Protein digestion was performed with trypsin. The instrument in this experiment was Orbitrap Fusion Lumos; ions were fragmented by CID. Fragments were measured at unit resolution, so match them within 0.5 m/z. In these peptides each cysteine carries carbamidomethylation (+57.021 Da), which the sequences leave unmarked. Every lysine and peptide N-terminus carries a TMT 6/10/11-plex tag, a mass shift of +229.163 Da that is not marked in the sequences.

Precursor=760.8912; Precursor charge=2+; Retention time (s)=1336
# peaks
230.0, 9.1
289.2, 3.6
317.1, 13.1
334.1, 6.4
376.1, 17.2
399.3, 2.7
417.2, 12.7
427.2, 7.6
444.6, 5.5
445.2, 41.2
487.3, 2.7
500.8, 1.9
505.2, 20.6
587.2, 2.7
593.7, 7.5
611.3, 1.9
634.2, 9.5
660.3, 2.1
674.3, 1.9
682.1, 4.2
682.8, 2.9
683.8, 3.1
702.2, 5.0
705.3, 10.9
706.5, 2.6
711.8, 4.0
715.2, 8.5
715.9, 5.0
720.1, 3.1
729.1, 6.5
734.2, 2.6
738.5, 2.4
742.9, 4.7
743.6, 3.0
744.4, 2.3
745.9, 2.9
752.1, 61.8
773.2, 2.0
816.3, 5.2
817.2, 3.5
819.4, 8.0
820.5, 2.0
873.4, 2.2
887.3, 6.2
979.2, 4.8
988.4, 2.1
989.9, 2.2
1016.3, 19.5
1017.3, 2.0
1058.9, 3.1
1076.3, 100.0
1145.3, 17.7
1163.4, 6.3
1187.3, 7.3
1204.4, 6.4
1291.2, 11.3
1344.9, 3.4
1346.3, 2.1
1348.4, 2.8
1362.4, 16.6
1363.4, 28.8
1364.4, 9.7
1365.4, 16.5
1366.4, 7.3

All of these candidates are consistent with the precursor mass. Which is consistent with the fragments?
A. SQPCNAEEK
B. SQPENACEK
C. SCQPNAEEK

Candidate A. Matched b and y ions stand at 15 for A, 9 for B and 12 for C.

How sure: 99%
Labelled peaks: 376.1: y1 +K; 505.2: y2 +E; 634.2: y3 +E; 705.3: y4 +A; 819.4: y5 +N; 1076.3: y7 +PC; 1204.4: y8 +Q; 317.1: b1 +S; 445.2: b2 +Q; 702.2: b4 +PC; 816.3: b5 +N; 887.3: b6 +A; 1016.3: b7 +E; 1145.3: b8 +E; 1187.3: y8-NH3; 427.2: b2-H2O; 289.2: a1; 417.2: a2; 988.4: a7; 752.1: parent-H2O++; 706.5: y4 13C; 817.2: b5 13C; 820.5: y5 13C; 1017.3: b7 13C